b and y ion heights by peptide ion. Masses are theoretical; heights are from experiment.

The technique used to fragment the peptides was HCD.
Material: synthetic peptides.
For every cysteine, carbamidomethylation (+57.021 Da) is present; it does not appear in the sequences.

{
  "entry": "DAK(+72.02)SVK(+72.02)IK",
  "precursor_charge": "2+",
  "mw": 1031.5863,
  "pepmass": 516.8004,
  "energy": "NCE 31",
  "ms2": [[147.113, 54, "y1"], [187.071, 32, "b2"], [260.197, 18, "y2"], [387.187, 86, "b3"], [423.768, 42, "y6^2+"], [443.748, 2, "b7^2+"], [459.287, 10, "y7^2+"], [460.313, 34, "y3"], [474.219, 6, "b4"], [559.381, 24, "y4"], [646.413, 100, "y5"], [773.404, 6, "b6"], [846.529, 32, "y6"], [886.488, 1, "b7"], [917.567, 1, "y7"]]
}

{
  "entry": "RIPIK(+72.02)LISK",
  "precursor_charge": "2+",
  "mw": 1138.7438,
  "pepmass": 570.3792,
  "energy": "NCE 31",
  "ms2": [[147.113, 85, "y1"], [234.145, 100, "y2"], [270.192, 16, "b2"], [340.726, 60, "b5^2+"], [347.229, 20, "y3"], [397.268, 17, "b6^2+"], [435.787, 2, "y7^2+"], [453.810, 3, "b7^2+"], [460.313, 12, "y4"], [480.329, 26, "b4"], [497.326, 4, "b8^2+"], [660.429, 3, "y5"], [680.445, 44, "b5"], [773.513, 2, "y6"], [793.529, 65, "b6"], [870.566, 10, "y7"], [906.614, 57, "b7"], [983.650, 2, "y8"], [993.646, 14, "b8"]]
}

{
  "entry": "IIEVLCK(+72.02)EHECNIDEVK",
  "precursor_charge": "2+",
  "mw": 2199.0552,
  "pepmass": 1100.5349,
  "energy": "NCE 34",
  "ms2": [[147.113, 35, "y1"], [227.175, 83, "b2"], [246.181, 30, "y2"], [356.218, 100, "b3"], [375.224, 12, "y3"], [455.286, 36, "b4"], [490.251, 24, "y4"], [568.370, 11, "b5"]]
}

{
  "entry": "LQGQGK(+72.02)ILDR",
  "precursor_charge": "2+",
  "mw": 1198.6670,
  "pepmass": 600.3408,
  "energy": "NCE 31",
  "ms2": [[175.119, 40, "y1"], [242.150, 47, "b2"], [290.146, 14, "y2"], [299.171, 10, "b3"], [358.719, 2, "y5^2+"], [399.229, 1, "b7^2+"], [403.230, 15, "y3"], [451.259, 3, "y7^2+"], [455.771, 1, "b8^2+"], [479.769, 1, "y8^2+"], [484.251, 2, "b5"], [516.314, 15, "y4"], [543.799, 1, "y9^2+"], [716.430, 5, "y5"], [773.452, 33, "y6"], [797.452, 2, "b7"], [901.510, 12, "y7"], [958.532, 100, "y8"], [1086.590, 4, "y9"]]
}

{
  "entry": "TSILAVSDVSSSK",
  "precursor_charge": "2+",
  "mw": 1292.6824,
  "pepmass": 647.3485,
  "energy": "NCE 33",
  "ms2": [[147.113, 18, "y1"], [189.087, 17, "b2"], [234.145, 9, "y2"], [302.171, 25, "b3"], [321.177, 9, "y3"], [408.209, 20, "y4"], [415.255, 6, "b4"], [486.292, 5, "b5"], [507.277, 20, "y5"], [622.304, 10, "y6"], [709.336, 52, "y7"], [787.420, 3, "b8"], [808.405, 54, "y8"], [879.442, 100, "y9"], [992.526, 58, "y10"], [1105.610, 10, "y11"]]
}

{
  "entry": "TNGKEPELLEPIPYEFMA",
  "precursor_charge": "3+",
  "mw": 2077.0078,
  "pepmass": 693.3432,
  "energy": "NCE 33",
  "ms2": [[216.098, 25, "b2"], [221.095, 80, "y2"], [273.119, 7, "b3"], [368.164, 7, "y3"], [401.214, 9, "b4"], [435.222, 15, "b8^2+"], [491.764, 10, "b9^2+"], [530.257, 41, "b5"], [556.285, 14, "b10^2+"], [604.812, 28, "b11^2+"], [661.354, 11, "b12^2+"], [709.880, 8, "b13^2+"], [756.352, 32, "b7"], [757.323, 32, "y6"], [869.436, 100, "b8"], [982.520, 47, "b9"], [1111.563, 86, "b10"], [1208.616, 6, "b11"], [1321.700, 95, "b12"], [1322.670, 55, "y11"]]
}

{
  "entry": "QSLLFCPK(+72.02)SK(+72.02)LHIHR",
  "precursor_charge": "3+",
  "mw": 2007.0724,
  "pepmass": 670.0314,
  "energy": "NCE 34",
  "ms2": [[175.119, 83, "y1"], [216.098, 26, "b2"], [281.664, 5, "y4^2+"], [312.178, 42, "y2"], [329.182, 31, "b3"], [425.262, 19, "y3"], [438.264, 5, "y6^2+"], [442.266, 18, "b4"], [481.780, 5, "y7^2+"], [562.321, 36, "y4"], [581.838, 12, "y8^2+"], [630.365, 100, "y9^2+"], [675.405, 23, "y5"], [875.521, 17, "y6"], [962.553, 52, "y7"], [1162.669, 10, "y8"], [1259.722, 68, "y9"]]
}

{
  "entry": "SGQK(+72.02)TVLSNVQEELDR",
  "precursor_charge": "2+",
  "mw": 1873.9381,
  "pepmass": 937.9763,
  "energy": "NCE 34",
  "ms2": [[145.061, 9, "b2"], [175.119, 52, "y1"], [273.119, 19, "b3"], [290.146, 19, "y2"], [403.230, 11, "y3"], [473.235, 19, "b4"], [532.273, 23, "y4"], [574.283, 9, "b5"], [661.315, 16, "y5"], [673.352, 5, "b6"], [786.436, 3, "b7"], [789.374, 16, "y6"], [888.442, 14, "y7"], [1002.485, 27, "y8"], [1089.517, 89, "y9"], [1202.601, 100, "y10"], [1301.670, 60, "y11"], [1402.717, 61, "y12"], [1472.723, 4, "b13"], [1585.807, 3, "b14"], [1602.833, 11, "y13"]]
}

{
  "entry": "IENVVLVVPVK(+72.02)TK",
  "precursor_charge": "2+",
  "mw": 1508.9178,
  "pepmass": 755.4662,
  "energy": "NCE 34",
  "ms2": [[147.113, 4, "y1"], [243.134, 30, "b2"], [248.160, 3, "y2"], [357.177, 53, "b3"], [448.277, 21, "y3"], [456.245, 22, "b4"], [547.345, 2, "y4"], [555.314, 12, "b5"], [644.398, 100, "y5"], [668.398, 5, "b6"], [743.466, 36, "y6"], [767.466, 2, "b7"], [842.535, 28, "y7"], [955.619, 46, "y8"], [1054.687, 36, "y9"], [1153.755, 3, "y10"], [1267.798, 3, "y11"]]
}